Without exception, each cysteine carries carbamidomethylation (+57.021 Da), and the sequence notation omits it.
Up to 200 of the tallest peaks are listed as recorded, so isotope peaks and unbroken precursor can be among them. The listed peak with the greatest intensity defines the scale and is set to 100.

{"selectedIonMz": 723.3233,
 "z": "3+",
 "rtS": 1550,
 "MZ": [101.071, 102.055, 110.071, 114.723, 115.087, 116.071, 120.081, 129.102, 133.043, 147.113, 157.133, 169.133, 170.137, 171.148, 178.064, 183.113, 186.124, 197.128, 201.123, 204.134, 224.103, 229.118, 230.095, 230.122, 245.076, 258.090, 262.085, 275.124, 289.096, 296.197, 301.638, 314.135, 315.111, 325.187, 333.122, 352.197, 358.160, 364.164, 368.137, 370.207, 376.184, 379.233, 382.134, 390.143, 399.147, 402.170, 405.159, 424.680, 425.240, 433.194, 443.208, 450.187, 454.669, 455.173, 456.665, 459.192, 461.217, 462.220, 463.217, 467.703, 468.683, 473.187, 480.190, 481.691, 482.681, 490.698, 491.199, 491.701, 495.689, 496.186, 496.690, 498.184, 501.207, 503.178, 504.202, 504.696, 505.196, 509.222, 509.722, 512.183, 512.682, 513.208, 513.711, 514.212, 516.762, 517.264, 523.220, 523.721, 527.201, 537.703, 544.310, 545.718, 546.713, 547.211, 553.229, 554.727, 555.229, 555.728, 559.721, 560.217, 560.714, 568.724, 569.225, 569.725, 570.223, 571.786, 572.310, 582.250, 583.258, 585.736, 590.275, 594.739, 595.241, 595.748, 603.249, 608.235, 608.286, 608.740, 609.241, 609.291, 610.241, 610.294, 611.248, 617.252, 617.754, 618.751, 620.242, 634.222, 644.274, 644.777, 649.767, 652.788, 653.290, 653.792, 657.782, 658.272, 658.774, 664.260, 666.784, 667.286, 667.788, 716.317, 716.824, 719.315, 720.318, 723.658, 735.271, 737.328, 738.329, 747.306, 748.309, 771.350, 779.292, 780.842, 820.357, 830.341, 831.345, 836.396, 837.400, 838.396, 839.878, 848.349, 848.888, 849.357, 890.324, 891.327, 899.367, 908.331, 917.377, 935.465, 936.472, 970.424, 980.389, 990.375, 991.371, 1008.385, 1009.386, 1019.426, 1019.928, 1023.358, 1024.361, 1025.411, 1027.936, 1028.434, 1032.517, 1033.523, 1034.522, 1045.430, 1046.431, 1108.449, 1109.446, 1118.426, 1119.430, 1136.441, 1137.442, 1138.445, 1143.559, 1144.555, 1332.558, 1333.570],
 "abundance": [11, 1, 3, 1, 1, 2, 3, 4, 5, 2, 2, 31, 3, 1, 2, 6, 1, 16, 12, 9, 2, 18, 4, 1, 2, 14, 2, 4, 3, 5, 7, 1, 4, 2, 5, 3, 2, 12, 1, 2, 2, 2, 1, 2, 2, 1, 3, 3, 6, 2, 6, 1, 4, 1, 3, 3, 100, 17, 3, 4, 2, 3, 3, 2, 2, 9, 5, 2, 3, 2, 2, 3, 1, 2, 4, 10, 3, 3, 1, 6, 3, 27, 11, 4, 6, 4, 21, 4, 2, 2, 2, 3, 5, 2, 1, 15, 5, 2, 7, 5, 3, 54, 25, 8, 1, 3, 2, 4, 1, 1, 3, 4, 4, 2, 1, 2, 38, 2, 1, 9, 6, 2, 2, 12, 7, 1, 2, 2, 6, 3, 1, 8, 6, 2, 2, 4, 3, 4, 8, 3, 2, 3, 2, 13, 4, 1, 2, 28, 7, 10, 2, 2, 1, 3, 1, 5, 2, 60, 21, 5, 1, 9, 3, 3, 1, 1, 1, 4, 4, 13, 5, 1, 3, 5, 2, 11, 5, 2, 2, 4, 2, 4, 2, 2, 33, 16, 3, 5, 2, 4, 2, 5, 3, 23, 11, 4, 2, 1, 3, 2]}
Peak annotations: 147.113 is y1, 204.134 is y2, 364.164 is y3, 461.217 is y4, 608.286 is y5, 737.328 is y6, 836.396 is y7, 935.465 is y8, 1032.517 is y9, 516.762 is y9^2, 970.424 is y16^2, 1027.936 is y17^2, 229.118 is b2, 358.160 is b3, 473.187 is b4, 610.241 is b5, 747.306 is b6, 848.349 is b7, 424.680 is b7^2, 1008.385 is b8, 504.696 is b8^2, 1136.441 is b9, 568.724 is b9^2, 617.252 is b10^2, 1332.558 is b11, 666.784 is b11^2, 716.317 is b12^2, 780.842 is b13^2, 129.102 is y1-H2O, 186.124 is y2-H2O, 443.208 is y4-H2O, 719.315 is y6-H2O, 1143.559 is y10-NH3, 571.786 is y10-H2O^2, 771.350 is y13-NH3^2, 839.878 is y14-NH3^2, 1019.426 is y17-NH3^2, 830.341 is b7-H2O, 990.375 is b8-H2O, 495.689 is b8-H2O^2, 1118.426 is b9-H2O, 559.721 is b9-H2O^2, 657.782 is b11-H2O^2, 658.272 is b11-NH3^2, 201.123 is a2, 582.250 is a5, 820.357 is a7, 980.389 is a8, 1108.449 is a9, 169.133 is internal-PV-CO, 197.128 is internal-PV, 230.095 is internal-PC-CO, 245.076 is internal-DE, 258.090 is internal-PC, 262.085 is internal-TC, 275.124 is internal-HH, 289.096 is internal-CQ, 296.197 is internal-PVV, 315.111 is internal-PCG, 325.187 is internal-QPV, 376.184 is internal-VEF, 382.134 is internal-EDH, 390.143 is internal-TCQ, 399.147 is internal-HTC, 405.159 is internal-FPC, 425.240 is internal-PVVE, 491.199 is internal-DHHT, 527.201 is internal-HTCQ, 572.310 is internal-PVVEF, 101.071 is imm. Q, 102.055 is imm. E, 110.071 is imm. H, 120.081 is imm. F, 133.043 is imm. C(cam), 170.137 is internal-PV-CO isotope, 230.122 is b2 isotope, 462.220 is y4 isotope, 496.186 is b8-H2O^2 isotope, 496.690 is b8-H2O^2 2nd isotope, 505.196 is b8^2 isotope, 517.264 is y9^2 isotope, 560.217 is b9-H2O^2 isotope, 560.714 is b9-H2O^2 2nd isotope, 569.225 is b9^2 isotope, 569.725 is b9^2 2nd isotope, 570.223 is b9^2 3rd isotope, 583.258 is a5 isotope, 609.291 is y5 isotope, 610.294 is y5 2nd isotope, 611.248 is b5 isotope, 617.754 is b10^2 isotope, 658.774 is b11-NH3^2 isotope, 667.286 is b11^2 isotope, 667.788 is b11^2 2nd isotope, 716.824 is b12^2 isotope, 720.318 is y6-H2O isotope, 738.329 is y6 isotope, 748.309 is b6 isotope, 831.345 is b7-H2O isotope, 837.400 is y7 isotope, 838.396 is y7 2nd isotope, 849.357 is b7 isotope, 936.472 is y8 isotope, 991.371 is b8-H2O isotope, 1009.386 is b8 isotope, 1019.928 is y17-NH3^2 isotope, 1028.434 is y17^2 isotope, 1033.523 is y9 isotope, 1034.522 is y9 2nd isotope, 1109.446 is a9 isotope, 1119.430 is b9-H2O isotope, 1137.442 is b9 isotope, 1138.445 is b9 2nd isotope, 1144.555 is y10-NH3 isotope, 1333.570 is b11 isotope
Rank 1: LDEDHHTCQPVVEFPCGK (confident)
Modifications: only the fixed ones; Chemical formula: C92H138N26O31S2; Error: +0.8 ppm; Backbone bonds with an ion: 17 of 17; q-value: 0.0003; Order not shown by the fragments: none

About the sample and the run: The sample comes from Xenopus laevis. Sample details: material: calvaria bone (frontoparietal); time: stage NF60 (metamorphic tadpole). Protease used: trypsin. Acquisition details: instrument Q Exactive HF-X, fragmentation HCD.